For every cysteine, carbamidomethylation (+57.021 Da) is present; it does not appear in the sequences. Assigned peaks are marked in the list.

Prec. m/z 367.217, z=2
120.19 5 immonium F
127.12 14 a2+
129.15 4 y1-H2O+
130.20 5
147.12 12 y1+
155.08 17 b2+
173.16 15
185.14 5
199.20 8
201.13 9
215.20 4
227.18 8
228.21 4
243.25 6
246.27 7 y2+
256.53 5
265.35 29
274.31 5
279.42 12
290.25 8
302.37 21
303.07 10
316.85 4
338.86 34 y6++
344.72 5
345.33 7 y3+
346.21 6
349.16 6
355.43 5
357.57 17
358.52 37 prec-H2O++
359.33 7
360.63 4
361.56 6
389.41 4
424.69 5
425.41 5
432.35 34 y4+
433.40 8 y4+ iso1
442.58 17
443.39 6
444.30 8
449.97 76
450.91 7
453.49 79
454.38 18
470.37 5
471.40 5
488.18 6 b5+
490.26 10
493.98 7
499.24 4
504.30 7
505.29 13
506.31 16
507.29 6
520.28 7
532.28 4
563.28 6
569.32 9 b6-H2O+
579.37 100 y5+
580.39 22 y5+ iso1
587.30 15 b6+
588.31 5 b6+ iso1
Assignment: GPFSVVK
Confidence: very high, 99%
Modified residues: none | Molecular formula: C35H56N8O9 | Backbone bonds with an ion: 6 of 6 | Measured neutral mass: 732.419 Da

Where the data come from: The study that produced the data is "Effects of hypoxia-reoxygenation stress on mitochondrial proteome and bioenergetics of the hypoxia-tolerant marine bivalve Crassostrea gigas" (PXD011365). Material from Magallana gigas was analysed. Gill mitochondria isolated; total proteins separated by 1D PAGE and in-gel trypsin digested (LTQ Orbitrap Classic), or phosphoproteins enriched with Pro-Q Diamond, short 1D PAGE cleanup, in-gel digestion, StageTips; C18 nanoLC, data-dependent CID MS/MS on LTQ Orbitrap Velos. enzyme=trypsin. The fragment scans are low resolution (about ±0.5 m/z).